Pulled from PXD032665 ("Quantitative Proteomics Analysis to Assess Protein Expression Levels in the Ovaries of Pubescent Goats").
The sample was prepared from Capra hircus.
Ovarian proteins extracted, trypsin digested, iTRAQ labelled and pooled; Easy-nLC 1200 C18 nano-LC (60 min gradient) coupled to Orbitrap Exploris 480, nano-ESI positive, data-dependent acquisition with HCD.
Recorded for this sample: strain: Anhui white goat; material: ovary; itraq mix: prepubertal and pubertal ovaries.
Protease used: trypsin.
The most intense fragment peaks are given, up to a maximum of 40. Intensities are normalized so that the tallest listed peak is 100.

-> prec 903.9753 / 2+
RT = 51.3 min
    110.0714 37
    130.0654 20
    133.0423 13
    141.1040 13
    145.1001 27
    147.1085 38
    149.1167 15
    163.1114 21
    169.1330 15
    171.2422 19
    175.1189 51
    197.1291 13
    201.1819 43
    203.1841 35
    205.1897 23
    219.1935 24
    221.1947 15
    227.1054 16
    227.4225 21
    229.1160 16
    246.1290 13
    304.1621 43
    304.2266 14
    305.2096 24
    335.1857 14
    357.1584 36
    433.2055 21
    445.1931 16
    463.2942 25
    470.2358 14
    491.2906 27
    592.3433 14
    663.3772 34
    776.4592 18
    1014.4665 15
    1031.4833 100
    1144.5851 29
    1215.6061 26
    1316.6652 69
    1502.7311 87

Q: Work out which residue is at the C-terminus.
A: The residue is arginine (R).

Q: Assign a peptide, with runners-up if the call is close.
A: (itraq8)-WTALPVC(cam)IEEER
Confidence: 0.90

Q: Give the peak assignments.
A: Imm-C(cam) at 133.0423; internal PV-28 at 169.1330; y1 at 175.1189; internal PV at 197.1291; y2 at 304.1621; internal PVC(cam) at 357.1584; y3 at 433.2055; a1 at 463.2942; b1 at 491.2906; b2 at 592.3433; b3 at 663.3772; b4 at 776.4592; y8-17 at 1014.4665; y8 at 1031.4833; y9 at 1144.5851; y10 at 1215.6061; y11 at 1316.6652

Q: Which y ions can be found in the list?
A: y1, y2, y3, y8, y9, y10 and y11.

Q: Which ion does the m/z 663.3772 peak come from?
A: The identity of the m/z 663.3772 peak is b3: the first 3 residues (WTA), charge 1+.

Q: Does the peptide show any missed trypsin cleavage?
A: Zero missed sites.